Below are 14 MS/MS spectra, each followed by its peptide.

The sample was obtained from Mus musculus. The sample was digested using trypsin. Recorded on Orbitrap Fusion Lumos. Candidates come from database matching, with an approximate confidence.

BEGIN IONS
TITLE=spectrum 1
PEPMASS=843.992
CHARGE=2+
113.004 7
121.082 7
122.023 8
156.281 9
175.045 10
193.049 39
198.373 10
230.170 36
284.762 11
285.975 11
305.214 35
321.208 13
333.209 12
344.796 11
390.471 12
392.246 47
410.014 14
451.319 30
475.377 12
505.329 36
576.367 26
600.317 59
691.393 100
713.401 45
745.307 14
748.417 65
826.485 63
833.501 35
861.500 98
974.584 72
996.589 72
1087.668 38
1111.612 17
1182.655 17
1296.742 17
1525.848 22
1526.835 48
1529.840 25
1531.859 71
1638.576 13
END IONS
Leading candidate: [+304.2071]-SLADGILLC[+45.9877]K[+304.2071] [90%]
Taxon: Mus musculus
Ions assigned: y1 at 451.319, y2 at 600.317, y3 at 713.401, y4 at 826.485, y6 at 996.589, y7 at 1111.612, y8 at 1182.655, b1 at 392.246, b2 at 505.329, b3 at 576.367, b4 at 691.393, b5 at 748.417, b6 at 861.500, b7 at 974.584, b8 at 1087.668, a6 at 833.501, intact tag at 305.214

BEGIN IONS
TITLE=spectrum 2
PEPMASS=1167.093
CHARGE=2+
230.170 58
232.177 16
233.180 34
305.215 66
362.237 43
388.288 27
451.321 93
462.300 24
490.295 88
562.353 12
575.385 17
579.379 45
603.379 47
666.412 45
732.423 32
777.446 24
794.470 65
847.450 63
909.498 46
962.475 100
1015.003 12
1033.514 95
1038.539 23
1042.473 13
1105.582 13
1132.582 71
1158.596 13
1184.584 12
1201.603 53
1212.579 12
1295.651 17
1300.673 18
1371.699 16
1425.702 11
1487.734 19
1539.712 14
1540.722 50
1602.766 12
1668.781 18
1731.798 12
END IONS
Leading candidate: [TMTpro]-GQLEDDAVYEDQSQK[TMTpro] [99%]
Bond coverage: 14 of 14
Taxon: Mus musculus
Ions assigned: y1 at 451.321, y2 at 579.379, y3 at 666.412, y4 at 794.470, y5 at 909.498, y6 at 1038.539, y7 at 1201.603, y8 at 1300.673, y9 at 1371.699, b1 at 362.237, b2 at 490.295, b3 at 603.379, b4 at 732.423, b5 at 847.450, b6 at 962.475, b7 at 1033.514, b8 at 1132.582, b9 at 1295.651, b11 at 1539.712, y2-NH3 at 562.353, y4-NH3 at 777.446, y7-NH3 at 1184.584, a2 at 462.300, a3 at 575.385, intact tag at 305.215

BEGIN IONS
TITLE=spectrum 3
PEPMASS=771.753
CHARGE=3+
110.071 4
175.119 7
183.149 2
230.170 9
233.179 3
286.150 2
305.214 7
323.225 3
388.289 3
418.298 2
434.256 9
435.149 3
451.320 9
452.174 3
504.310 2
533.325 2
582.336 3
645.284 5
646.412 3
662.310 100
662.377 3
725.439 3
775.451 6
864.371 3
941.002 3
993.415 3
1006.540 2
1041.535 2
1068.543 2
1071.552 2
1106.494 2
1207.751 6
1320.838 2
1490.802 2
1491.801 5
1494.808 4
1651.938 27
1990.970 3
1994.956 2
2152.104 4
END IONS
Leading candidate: [+304.2071]-EVLEK[+304.2071]LESDPIC[+45.9877]QR [90%]
Taxon: Mus musculus
Ions assigned: y1 at 175.119, y3 at 452.174, y5 at 662.310, y7 at 864.371, y8 at 993.415, y9 at 1106.494, b1 at 434.256, b2 at 533.325, b3 at 646.412, b4 at 775.451, b5 at 1207.751, b6 at 1320.838, b7^2 at 725.439, b9 at 1651.938, y2-NH3 at 286.150, y3-NH3 at 435.149, y5-NH3 at 645.284, intact tag at 305.214

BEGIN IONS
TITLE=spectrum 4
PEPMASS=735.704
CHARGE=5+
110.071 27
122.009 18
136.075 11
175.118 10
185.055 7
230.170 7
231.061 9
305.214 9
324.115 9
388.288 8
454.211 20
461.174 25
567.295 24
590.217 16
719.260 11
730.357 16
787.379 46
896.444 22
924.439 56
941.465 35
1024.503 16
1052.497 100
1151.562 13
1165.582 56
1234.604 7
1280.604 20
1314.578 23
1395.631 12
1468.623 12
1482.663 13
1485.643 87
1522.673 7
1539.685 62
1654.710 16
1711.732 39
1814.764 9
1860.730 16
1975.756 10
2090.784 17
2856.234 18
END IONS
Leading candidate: [+304.2071]-C[+45.9877]IYGHQLC[+45.9877]NGVDDC[+45.9877]GDGSDEK[+304.2071]EEHC[+45.9877]R [90%]
Taxon: Mus musculus
Ions assigned: y1 at 175.118, y2 at 324.115, y3 at 461.174, y4 at 590.217, y5 at 719.260, y6 at 1151.562, y7 at 1280.604, y8 at 1395.631, y9 at 1482.663, y10 at 1539.685, y11 at 1654.710, y12 at 1711.732, y13 at 1860.730, y14 at 1975.756, y15 at 2090.784, b1 at 454.211, b2 at 567.295, b3 at 730.357, b4 at 787.379, b5 at 924.439, b6 at 1052.497, b7 at 1165.582, b8 at 1314.578, b10 at 1485.643, b13 at 1814.764, b10-NH3 at 1468.623, a5 at 896.444, a6 at 1024.503, internal-DD at 231.061, imm H at 110.071, imm Y at 136.075, intact tag at 305.214

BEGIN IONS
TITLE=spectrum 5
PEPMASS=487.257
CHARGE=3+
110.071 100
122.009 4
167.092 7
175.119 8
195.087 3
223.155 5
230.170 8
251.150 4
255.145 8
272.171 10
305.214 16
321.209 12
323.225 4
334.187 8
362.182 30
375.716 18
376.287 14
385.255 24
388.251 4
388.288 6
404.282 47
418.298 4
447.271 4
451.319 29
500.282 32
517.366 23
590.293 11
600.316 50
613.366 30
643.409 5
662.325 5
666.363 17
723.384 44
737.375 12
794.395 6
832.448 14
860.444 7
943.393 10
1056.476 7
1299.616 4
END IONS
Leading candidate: [+304.2071]-VIC[+45.9877]GHC[+45.9877]K[+304.2071] [90%]
Taxon: Mus musculus
Ions assigned: y1 at 451.319, y2 at 600.316, y3 at 737.375, y4 at 794.395, y5 at 943.393, y6 at 1056.476, b1 at 404.282, b2 at 517.366, b3 at 666.363, b4 at 723.384, b5 at 860.444, a1 at 376.287, a5 at 832.448, internal-GH-CO at 167.092, internal-GH at 195.087, imm H at 110.071, intact tag at 305.214

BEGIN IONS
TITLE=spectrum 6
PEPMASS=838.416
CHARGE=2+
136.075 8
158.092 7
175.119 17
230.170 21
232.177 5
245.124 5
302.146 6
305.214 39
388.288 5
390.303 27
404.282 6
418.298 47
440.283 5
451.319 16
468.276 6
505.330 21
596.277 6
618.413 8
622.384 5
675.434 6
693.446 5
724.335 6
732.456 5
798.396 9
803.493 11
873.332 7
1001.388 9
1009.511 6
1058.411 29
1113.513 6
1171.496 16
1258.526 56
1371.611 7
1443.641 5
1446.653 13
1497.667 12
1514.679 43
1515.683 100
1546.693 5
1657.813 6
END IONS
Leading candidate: [+304.2071]-ISLGGAC[+45.9877]GAGGYGSR [90%]
Taxon: Mus musculus
Ions assigned: y1 at 175.119, y6 at 596.277, y8 at 724.335, y9 at 873.332, y11 at 1001.388, y12 at 1058.411, y13 at 1171.496, y14 at 1258.526, b1 at 418.298, b2 at 505.330, b3 at 618.413, b4 at 675.434, b5 at 732.456, b6 at 803.493, b8 at 1009.511, y1-NH3 at 158.092, y2-NH3 at 245.124, y3-NH3 at 302.146, a1 at 390.303, imm Y at 136.075, intact tag at 305.214

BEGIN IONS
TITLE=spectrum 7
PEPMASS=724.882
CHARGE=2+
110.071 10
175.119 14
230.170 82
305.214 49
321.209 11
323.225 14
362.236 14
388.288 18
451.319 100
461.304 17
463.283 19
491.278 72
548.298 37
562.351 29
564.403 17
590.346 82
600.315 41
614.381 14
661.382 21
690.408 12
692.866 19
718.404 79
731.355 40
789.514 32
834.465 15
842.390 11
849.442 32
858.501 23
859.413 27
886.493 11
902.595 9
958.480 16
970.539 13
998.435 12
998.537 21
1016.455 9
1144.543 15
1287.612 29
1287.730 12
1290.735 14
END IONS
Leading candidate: [+304.2071]-GEVQMC[+45.9877]K[+304.2071] [90%]
Taxon: Mus musculus
Ions assigned: y1 at 451.319, y2 at 600.315, y3 at 731.355, y4 at 859.413, y5 at 958.480, b1 at 362.236, b2 at 491.278, b3 at 590.346, b4 at 718.404, b5 at 849.442, b6 at 998.435, y4-NH3 at 842.390, a2 at 463.283, a3 at 562.351, a4 at 690.408, intact tag at 305.214

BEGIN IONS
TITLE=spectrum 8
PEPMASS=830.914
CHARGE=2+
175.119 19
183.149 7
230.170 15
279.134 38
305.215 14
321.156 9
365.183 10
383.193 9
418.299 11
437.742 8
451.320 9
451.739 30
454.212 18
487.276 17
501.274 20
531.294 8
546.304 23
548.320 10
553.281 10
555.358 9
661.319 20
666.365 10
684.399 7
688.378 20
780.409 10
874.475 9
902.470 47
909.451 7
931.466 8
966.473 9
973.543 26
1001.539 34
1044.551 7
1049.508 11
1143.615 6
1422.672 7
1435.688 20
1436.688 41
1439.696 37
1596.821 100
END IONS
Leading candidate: [+304.2071]-C[+45.9877]VLNEGM[+15.9949]PIYR [90%]
Taxon: Mus musculus
Ions assigned: y1 at 175.119, y4 at 548.320, b1 at 454.212, b2 at 553.281, b3 at 666.365, b4 at 780.409, b5 at 909.451, b6 at 966.473, y2-NH3 at 321.156, y4-NH3 at 531.294, y6-CH4SO at 688.378, y8-CH4SO at 931.466, y9-CH4SO at 1044.551, y10-CH4SO at 1143.615, b7-CH4SO at 1049.508, intact tag at 305.215

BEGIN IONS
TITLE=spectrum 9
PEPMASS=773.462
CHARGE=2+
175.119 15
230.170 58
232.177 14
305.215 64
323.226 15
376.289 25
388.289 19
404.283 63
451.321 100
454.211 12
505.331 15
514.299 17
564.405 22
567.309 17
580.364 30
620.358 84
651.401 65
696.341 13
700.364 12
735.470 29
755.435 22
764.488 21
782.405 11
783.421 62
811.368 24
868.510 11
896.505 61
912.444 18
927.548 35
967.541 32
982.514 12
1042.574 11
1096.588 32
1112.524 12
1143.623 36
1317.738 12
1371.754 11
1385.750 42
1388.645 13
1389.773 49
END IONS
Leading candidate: [TMTpro]-FDSQTVLK[TMTpro] [90%]
Bond coverage: 4 of 7
Taxon: Mus musculus
Ions assigned: y1 at 451.321, y2 at 564.405, b2 at 567.309, b4 at 782.405, b6 at 982.514, intact tag at 305.215

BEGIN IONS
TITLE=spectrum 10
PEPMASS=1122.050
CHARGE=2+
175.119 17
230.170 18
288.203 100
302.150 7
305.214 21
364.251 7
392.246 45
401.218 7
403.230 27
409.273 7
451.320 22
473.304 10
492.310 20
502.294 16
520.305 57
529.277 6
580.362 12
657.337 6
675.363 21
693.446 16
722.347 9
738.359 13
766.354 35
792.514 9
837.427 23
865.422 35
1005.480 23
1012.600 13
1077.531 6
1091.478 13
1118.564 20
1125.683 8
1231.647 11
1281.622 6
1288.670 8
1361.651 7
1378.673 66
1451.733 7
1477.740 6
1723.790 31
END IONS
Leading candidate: [+304.2071]-SQPC[+45.9877]VPGFVQQGFDDLR [90%]
Taxon: Mus musculus
Ions assigned: y1 at 175.119, y2 at 288.203, y3 at 403.230, y6 at 722.347, y9 at 1077.531, y11 at 1281.622, y12 at 1378.673, y13 at 1477.740, y15 at 1723.790, b1 at 392.246, b2 at 520.305, b4 at 766.354, b5 at 865.422, y12-NH3 at 1361.651, b2-H2O at 502.294, a1 at 364.251, a2 at 492.310, a4 at 738.359, a5 at 837.427, internal-PGF at 302.150, internal-VPGF at 401.218, internal-PGFVQ at 529.277, internal-PGFVQQ at 657.337, intact tag at 305.214

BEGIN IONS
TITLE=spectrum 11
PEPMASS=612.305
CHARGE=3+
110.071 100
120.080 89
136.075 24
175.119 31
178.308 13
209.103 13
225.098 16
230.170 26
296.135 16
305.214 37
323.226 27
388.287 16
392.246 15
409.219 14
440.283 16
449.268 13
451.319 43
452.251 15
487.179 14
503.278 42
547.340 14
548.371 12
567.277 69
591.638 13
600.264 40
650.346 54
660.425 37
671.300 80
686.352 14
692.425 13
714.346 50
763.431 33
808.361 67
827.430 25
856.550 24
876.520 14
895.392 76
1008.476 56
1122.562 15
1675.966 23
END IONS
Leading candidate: [+304.2071]-M[+15.9949]DFILSHALYC[+45.9877]R [90%]
Taxon: Mus musculus
Ions assigned: y1 at 175.119, y3 at 487.179, y4 at 600.264, y5 at 671.300, y6 at 808.361, y7 at 895.392, y8 at 1008.476, b1 at 452.251, b2 at 567.277, b3 at 714.346, b4 at 827.430, b2-CH4SO at 503.278, b3-CH4SO at 650.346, b4-CH4SO at 763.431, b5-CH4SO at 876.520, a3 at 686.352, internal-HA at 209.103, internal-SH at 225.098, internal-SHA at 296.135, internal-LSHA at 409.219, imm H at 110.071, imm F at 120.080, imm Y at 136.075, intact tag at 305.214

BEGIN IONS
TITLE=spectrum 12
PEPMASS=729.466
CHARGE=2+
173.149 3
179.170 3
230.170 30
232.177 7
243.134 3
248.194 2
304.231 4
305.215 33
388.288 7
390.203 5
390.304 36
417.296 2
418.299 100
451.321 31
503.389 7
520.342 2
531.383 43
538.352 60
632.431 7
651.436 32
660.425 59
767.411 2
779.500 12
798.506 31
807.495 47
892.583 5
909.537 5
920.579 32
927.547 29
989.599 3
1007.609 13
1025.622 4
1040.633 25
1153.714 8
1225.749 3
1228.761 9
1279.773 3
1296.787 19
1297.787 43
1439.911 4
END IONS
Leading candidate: [TMTpro]-LIEFLSK[TMTpro] [90%] or [TMTpro]-ILEFLSK[TMTpro] [10%]
Bond coverage: 6 of 6
Ions assigned for the first candidate: y1 at 451.321, y2 at 538.352, y3 at 651.436, y4 at 798.506, y5 at 927.547, y6 at 1040.633, b1 at 418.299, b2 at 531.383, b3 at 660.425, b4 at 807.495, b5 at 920.579, b6 at 1007.609, y2-H2O at 520.342, y5-H2O at 909.537, b6-H2O at 989.599, a1 at 390.304, a2 at 503.389, a3 at 632.431, a4 at 779.500, a5 at 892.583, internal-IE at 243.134, internal-IEF at 390.203, intact tag at 305.215

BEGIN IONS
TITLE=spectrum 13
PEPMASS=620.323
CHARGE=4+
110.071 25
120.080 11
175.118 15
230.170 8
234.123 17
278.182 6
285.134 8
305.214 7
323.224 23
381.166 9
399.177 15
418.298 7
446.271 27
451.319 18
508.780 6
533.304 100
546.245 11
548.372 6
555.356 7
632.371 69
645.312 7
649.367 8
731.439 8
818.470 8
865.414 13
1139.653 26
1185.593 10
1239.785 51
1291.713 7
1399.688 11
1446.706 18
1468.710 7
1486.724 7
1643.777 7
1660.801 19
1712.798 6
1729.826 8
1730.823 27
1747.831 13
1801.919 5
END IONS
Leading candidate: [TMTpro]-NFHFVHSSADVDSVVSGTLR [90%]
Bond coverage: 7 of 19
Taxon: Mus musculus
Ions assigned: y1 at 175.118, y4 at 446.271, y5 at 533.304, y6 at 632.371, y7 at 731.439, y8 at 818.470, b10 at 1446.706, b12 at 1660.801, b13 at 1747.831, b12-NH3 at 1643.777, b13-H2O at 1729.826, b13-H2O^2 at 865.414, internal-FH at 285.134, imm H at 110.071, imm F at 120.080, intact tag at 305.214

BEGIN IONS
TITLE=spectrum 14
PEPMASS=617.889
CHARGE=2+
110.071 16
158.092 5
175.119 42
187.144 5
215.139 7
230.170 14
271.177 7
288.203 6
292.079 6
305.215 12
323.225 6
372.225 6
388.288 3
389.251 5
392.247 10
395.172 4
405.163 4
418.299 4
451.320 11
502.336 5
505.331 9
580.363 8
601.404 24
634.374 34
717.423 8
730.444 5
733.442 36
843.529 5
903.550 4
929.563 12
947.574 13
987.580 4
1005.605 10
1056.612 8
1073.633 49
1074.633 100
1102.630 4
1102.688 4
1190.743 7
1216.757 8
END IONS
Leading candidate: [TMTpro]-SIEVLTLR [99%]
Bond coverage: 7 of 7
Taxon: Mus musculus
Ions assigned: y1 at 175.119, y2 at 288.203, y3 at 389.251, y4 at 502.336, y5 at 601.404, y6 at 730.444, y7 at 843.529, b1 at 392.247, b2 at 505.331, b3 at 634.374, b4 at 733.442, b6 at 947.574, y1-NH3 at 158.092, y2-NH3 at 271.177, y3-NH3 at 372.225, b6-H2O at 929.563, internal-LT-CO at 187.144, internal-LT at 215.139, intact tag at 305.215